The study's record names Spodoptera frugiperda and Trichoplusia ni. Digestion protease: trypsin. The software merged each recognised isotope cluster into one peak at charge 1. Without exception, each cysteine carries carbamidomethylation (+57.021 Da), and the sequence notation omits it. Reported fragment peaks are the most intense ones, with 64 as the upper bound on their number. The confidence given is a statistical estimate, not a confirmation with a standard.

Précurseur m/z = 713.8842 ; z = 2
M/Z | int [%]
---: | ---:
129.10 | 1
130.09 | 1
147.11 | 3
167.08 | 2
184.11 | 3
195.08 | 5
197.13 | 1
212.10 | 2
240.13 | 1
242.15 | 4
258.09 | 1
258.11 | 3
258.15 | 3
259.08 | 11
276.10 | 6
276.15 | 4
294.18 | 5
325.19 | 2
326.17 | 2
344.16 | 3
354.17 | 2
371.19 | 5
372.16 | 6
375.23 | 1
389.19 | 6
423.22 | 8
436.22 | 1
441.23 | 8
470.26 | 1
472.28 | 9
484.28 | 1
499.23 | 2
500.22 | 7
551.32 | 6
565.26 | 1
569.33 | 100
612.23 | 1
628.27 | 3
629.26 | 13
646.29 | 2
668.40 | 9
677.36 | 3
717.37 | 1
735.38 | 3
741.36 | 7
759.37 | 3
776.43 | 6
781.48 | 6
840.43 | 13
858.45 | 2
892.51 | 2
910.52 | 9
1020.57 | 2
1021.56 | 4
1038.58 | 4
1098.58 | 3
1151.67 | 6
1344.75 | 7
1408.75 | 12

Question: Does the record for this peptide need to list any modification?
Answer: Yes, report oxidation on M2.

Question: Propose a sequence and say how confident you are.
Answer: QM[+15.9949]LQELVPPVEK
Certainty: very high
Not ruled out: nothing close

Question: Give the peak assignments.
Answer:
- y5, 569.33
- b7-H2O, 840.43
- b5-NH3, 629.26
- b2-NH3, 259.08
- y4, 472.28
- y8, 910.52
- y6, 668.40
- int. PPVE, 423.22
- b6-H2O, 741.36
- b4-NH3, 500.22
- b2, 276.10
- y5-H2O, 551.32
- b3, 389.19
- y7, 781.48
- y10, 1151.67
- b3-NH3, 372.16
- int. LQE, 371.19
- int. VPP, 294.18
- y9, 1038.58
- y2, 276.15
- int. LQ, 242.15
- y9-NH3, 1021.56
- y2-H2O, 258.15
- b5-H2O, 628.27
- b6, 759.37
- y1, 147.11
- int. QE, 258.11
- b7, 858.45
- b3-CH4SO, 325.19
- y9-H2O, 1020.57
- b4-H2O, 499.23
- b2-CH4SO, 212.10
- b5, 646.29
- y8-H2O, 892.51
- int. PVE, 326.17
- int. VP, 197.13
- int. LQEL, 484.28
- y3, 375.23
- y1-H2O, 129.10
- int. QELV, 470.26
- y1-NH3, 130.09

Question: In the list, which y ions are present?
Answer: y1, y2, y3, y4, y5, y6, y7, y8, y9 and y10.

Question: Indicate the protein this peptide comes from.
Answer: Very long-chain specific acyl-CoA dehydrogenase, mitochondrial (LOC118278275, A0A9R0DHH9, Spodoptera frugiperda), residues 76 to 87 (shared; other genes: 1).